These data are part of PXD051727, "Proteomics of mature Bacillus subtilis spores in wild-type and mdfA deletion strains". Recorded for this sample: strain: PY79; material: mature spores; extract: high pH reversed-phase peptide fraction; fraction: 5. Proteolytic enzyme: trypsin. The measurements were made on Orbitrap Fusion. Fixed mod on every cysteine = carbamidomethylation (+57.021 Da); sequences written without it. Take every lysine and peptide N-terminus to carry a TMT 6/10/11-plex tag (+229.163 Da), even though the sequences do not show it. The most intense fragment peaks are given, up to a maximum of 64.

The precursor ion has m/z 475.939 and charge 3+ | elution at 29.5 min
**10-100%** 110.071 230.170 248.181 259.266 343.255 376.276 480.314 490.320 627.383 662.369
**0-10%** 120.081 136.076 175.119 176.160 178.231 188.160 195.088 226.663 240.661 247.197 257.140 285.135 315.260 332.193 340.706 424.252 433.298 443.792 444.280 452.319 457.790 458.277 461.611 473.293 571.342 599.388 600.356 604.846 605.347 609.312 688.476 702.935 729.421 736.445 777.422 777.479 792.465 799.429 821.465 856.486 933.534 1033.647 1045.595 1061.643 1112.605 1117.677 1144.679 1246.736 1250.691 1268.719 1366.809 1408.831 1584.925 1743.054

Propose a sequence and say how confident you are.
IHFHGN(deam)NK
P(correct): 0.99

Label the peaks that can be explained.
376.276 -> y1 | 490.320 -> y2 | 605.347 -> y3 | 662.369 -> y4 | 799.429 -> y5 | 343.255 -> b1 | 480.314 -> b2 | 240.661 -> b2^2 | 627.383 -> b3 | 821.465 -> b5 | 473.293 -> y2-17 | 315.260 -> a1 | 452.319 -> a2 | 599.388 -> a3 | 110.071 -> immonium H | 120.081 -> immonium F | 230.170 -> whole tag

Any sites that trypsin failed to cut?
No.